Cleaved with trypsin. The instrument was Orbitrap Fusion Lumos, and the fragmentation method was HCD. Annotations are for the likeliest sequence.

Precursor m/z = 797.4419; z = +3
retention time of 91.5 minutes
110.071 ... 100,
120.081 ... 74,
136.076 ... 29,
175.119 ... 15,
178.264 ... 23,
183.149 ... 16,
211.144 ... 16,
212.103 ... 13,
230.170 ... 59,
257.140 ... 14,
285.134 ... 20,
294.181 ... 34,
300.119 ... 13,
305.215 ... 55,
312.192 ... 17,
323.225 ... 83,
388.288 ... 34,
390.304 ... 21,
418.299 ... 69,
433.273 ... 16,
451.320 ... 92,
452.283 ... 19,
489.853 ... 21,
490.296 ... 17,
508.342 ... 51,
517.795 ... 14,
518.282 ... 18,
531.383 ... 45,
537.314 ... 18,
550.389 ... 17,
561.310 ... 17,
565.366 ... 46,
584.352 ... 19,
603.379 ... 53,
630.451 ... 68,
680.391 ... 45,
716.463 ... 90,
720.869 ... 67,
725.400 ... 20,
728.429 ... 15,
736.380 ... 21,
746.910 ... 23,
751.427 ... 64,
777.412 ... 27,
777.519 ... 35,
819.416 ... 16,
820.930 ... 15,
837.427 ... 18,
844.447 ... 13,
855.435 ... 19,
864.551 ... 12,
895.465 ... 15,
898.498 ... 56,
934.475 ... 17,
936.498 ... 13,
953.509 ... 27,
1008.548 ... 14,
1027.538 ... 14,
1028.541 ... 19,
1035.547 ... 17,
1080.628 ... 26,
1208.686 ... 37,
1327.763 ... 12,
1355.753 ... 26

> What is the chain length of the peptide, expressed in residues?
The peptide has 17 residues.

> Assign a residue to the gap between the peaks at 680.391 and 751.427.
The gap comes to 71.036. The residue that fits is alanine (A), residue mass 71.037.

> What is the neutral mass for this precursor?
With 1.00728 as the proton mass, (m/z − 1.00728) × 3 = 2389.304 Da.

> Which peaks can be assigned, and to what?
110.07 → H immonium
120.08 → F immonium
257.14 → int. FH-CO
285.13 → int. FH
305.22 → cleaved tag
312.19 → y3(2+)
390.30 → a1
418.30 → b1
451.32 → y1
508.34 → y2
518.28 → y7(2+)
531.38 → b2
630.45 → b3
680.39 → y4
746.91 → b11(2+)
751.43 → y5
777.52 → b4
864.55 → b5
898.50 → y6
1035.55 → y7
1080.63 → b7
1208.69 → b9
1327.76 → a10
1355.75 → b10

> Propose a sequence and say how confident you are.
- (+304.21)-LLVFSTDAGFHFAGDGK(+304.21) - 99%
Further peaks fit a co-eluting peptide: (+304.21)-QGLLPLTFADPSDYNK(+304.21), 3+, precursor 796.45. Ions: b2 490.30, y2 565.37, b3 603.38, b4 716.46, y3 728.43, y6 1027.54